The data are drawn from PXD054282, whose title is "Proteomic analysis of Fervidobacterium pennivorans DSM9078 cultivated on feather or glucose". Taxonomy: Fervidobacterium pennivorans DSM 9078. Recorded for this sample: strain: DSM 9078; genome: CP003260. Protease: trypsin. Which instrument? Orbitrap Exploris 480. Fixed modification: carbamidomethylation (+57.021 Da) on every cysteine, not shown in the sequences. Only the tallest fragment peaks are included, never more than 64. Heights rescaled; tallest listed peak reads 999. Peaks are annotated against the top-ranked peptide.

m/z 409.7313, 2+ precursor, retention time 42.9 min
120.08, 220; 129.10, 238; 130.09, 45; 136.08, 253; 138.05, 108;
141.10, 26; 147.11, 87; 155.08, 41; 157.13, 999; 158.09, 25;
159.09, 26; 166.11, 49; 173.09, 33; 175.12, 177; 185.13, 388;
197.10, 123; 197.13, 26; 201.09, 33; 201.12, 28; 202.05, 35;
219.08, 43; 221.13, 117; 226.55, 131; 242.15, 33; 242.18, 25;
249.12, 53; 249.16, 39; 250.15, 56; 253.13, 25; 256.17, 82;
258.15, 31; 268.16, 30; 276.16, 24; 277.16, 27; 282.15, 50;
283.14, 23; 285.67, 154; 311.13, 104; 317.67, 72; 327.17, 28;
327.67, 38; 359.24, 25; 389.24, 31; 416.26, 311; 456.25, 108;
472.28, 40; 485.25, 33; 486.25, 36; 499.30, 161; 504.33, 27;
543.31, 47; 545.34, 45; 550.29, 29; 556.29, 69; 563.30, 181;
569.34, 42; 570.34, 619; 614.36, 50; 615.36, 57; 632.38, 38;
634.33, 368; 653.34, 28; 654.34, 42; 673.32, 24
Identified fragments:
m/z 175.12: y1 +R
m/z 359.24: y3 +AL
m/z 416.26: y4 +G
m/z 563.30: y5 +M[Oxidation]
m/z 282.15: y5(2+)
m/z 634.33: y6 +A
m/z 317.67: y6(2+)
m/z 185.13: b2 +AL
m/z 256.17: b3 +A
m/z 158.09: y1-NH3
m/z 499.30: y5-CH4SO
m/z 250.15: y5-CH4SO(2+)
m/z 570.34: y6-CH4SO
m/z 285.67: y6-CH4SO(2+)
m/z 157.13: a2
m/z 219.08: int(AM[Oxidation])
m/z 242.15: int(GAL)
Top hit: ALAM[Oxidation]GALR [0.98]
Modified residues: oxidation on M4
Chemical formula: C34H63N11O10S
Calculated monoisotopic mass: 817.4480 Da
Matched intensity: 57%
Bonds covered: 5 of 7
Order taken from the database: A1-L2, A6-L7